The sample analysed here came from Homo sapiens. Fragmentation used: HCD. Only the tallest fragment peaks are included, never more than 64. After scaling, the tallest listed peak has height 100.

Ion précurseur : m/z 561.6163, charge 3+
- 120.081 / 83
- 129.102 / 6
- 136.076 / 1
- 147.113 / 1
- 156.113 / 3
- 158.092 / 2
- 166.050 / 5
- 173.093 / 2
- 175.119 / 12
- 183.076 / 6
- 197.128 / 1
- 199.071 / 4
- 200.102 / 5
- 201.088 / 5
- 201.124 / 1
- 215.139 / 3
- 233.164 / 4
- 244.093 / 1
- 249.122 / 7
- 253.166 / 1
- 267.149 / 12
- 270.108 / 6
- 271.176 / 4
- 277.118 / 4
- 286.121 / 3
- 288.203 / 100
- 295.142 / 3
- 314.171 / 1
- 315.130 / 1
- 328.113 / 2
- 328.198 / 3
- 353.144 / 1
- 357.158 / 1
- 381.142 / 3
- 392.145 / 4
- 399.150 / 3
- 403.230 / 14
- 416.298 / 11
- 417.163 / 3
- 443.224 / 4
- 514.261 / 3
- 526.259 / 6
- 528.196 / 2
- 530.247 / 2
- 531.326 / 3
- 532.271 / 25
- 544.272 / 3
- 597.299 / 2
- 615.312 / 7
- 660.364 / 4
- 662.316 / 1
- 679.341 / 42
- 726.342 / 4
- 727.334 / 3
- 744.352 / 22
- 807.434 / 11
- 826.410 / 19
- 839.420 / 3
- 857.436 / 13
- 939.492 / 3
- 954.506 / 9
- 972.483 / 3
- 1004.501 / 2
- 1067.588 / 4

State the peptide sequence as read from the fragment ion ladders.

Since the precursor at m/z 561.6163 has charge 3+, its neutral mass is 1681.827 Da.

y-ion ladder, read starting at the C-terminus, from H2O plus a proton (19.018):
y1 175.119: +156.101 = R
y2 288.203: +113.084 = L/I
y3 403.230: +115.027 = D
y4 532.271: +129.041 = E
y5 679.341: +147.070 = F
y6 826.410: +147.069 = F
y7 939.492: +113.082 = L/I
Intact peptide (MH+) less the final y ion: 743.34 = a gap of unknown composition

In the b series, reading runs from the N-terminus and begins at a proton (1.007):
b ion 328.198: +327.191 = a gap of unknown composition
b ion 443.224: +115.026 = D
b ion 544.272: +101.048 = T
b ion 615.312: +71.040 = A
b ion 744.352: +129.040 = E
b ion 857.436: +113.084 = L/I
b ion 1004.501: +147.065 = F

Together the steps give (327.191 Da)DTAELFFEDLR, with each open stretch written as its mass. Mass does not tell L from I, so L stands for either.

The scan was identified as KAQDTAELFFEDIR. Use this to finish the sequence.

KAQ accounts for the 327.191 gap (calc. 327.191).
Peptide mass: 1681.831 Da (calculated).

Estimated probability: 99%
Peak assignments:
m/z 175.12: y1
m/z 288.20: y2
m/z 403.23: y3
m/z 532.27: y4
m/z 679.34: y5
m/z 826.41: y6
m/z 939.49: y7
m/z 328.20: b3
m/z 443.22: b4
m/z 544.27: b5
m/z 615.31: b6
m/z 744.35: b7
m/z 857.44: b8
m/z 1004.50: b9
m/z 158.09: y1-NH3
m/z 271.18: y2-NH3
m/z 514.26: y4-H2O
m/z 662.32: y5-NH3
m/z 526.26: b5-H2O
m/z 597.30: b6-H2O
m/z 726.34: b7-H2O
m/z 839.42: b8-H2O
m/z 173.09: int. TA
m/z 183.08: int. AE-H2O
m/z 200.10: int. AQ
m/z 201.09: int. AE
m/z 244.09: int. QD
m/z 249.12: int. FE-CO
m/z 267.15: int. FF-CO
m/z 277.12: int. FE
m/z 295.14: int. FF
m/z 314.17: int. AEL
m/z 315.13: int. AQD
m/z 392.15: int. FED
m/z 417.16: int. DTAE
m/z 120.08: Imm-F